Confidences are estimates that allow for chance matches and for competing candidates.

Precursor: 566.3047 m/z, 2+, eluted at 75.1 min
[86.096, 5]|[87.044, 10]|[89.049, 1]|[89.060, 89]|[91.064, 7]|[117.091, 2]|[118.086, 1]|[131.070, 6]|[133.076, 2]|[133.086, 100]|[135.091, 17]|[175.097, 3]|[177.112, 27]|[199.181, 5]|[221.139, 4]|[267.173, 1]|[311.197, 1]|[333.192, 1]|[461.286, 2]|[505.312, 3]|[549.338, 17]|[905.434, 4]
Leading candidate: LIDTLQDWK - high, 90%
Modified residues: none
Intensity explained: 5%
Bonds covered: 2 of 8
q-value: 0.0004
Order taken from the database: D3-D7, W8-K9
Ion assignments: 86.096 (immonium L/I), 199.181 (a2), 333.192 (y2), 905.434 (y7)

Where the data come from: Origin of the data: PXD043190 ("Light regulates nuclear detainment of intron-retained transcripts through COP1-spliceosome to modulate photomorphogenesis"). Origin (species): Arabidopsis thaliana. Conditions of this sample: genotype: DCS1 overexpression (YFP tag); treatment: immunoprecipitation bait DCS1 (YFP tag). Digestion protease: trypsin. The measurements used Orbitrap Fusion as the mass spectrometer and HCD for fragmentation.